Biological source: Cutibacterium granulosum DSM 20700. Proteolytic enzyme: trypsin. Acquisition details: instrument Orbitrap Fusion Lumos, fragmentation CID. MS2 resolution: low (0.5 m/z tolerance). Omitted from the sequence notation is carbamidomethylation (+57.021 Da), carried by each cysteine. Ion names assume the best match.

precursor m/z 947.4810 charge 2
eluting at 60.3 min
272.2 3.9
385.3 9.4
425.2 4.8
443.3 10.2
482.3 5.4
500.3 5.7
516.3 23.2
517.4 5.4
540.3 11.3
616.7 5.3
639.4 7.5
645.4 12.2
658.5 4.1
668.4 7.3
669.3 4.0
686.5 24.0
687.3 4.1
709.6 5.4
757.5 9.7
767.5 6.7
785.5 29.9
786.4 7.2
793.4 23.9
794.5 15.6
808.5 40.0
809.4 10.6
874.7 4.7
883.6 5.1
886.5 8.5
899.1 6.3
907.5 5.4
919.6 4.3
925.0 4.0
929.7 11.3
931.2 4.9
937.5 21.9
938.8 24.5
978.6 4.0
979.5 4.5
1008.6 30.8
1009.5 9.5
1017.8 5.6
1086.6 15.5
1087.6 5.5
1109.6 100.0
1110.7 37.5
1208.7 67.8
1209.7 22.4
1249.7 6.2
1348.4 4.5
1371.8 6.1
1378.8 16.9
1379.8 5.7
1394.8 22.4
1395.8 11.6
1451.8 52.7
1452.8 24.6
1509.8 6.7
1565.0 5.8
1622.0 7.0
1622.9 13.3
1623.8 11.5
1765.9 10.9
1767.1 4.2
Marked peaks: {"y2": 272.2, "y3": 385.3, "y4": 516.3, "y5": 645.4, "y6": 808.5, "y7": 937.5, "y8": 1008.6, "y9": 1109.6, "y10": 1208.7, "y11": 1394.8, "y12": 1451.8, "y14": 1622.0, "y16": 1765.9, "y16^2": 883.6, "b5": 443.3, "b6": 500.3, "b7": 686.5, "b8": 785.5, "b9": 886.5, "b11": 1086.6, "b12": 1249.7, "b13": 1378.8, "b14": 1509.8, "b15": 1622.9, "y7-H2O": 919.6, "y16-H2O^2": 874.7, "b5-H2O": 425.2, "b6-H2O": 482.3, "b7-H2O": 668.4, "b8-H2O": 767.5, "a7": 658.5, "a8": 757.5, "a10": 929.7, "precursor-H2O^2": 938.8, "y4 M+1": 517.4, "b7-H2O M+1": 669.3, "b7 M+1": 687.3, "b8 M+1": 786.4, "y6 M+1": 809.4, "y8 M+1": 1009.5, "b11 M+1": 1087.6, "y9 M+1": 1110.7, "y10 M+1": 1209.7, "b13 M+1": 1379.8, "y11 M+1": 1395.8, "y12 M+1": 1452.8, "b15 M+1": 1623.8, "y16 M+1": 1767.1}
Possible sequences:
1. KGSGLGWVTAEYEMLPR (prob. 0.99)
Calculated mass: 1892.9455 Da; Cleavages seen: 13 of 16; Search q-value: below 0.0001; Protein match: Ribonuclease PH (rph, U1F935); Residues: 67-83; Precursor neutral mass: 1892.947 Da; Residues whose order the peaks leave open: G2-S3, G4-L5, P16-R17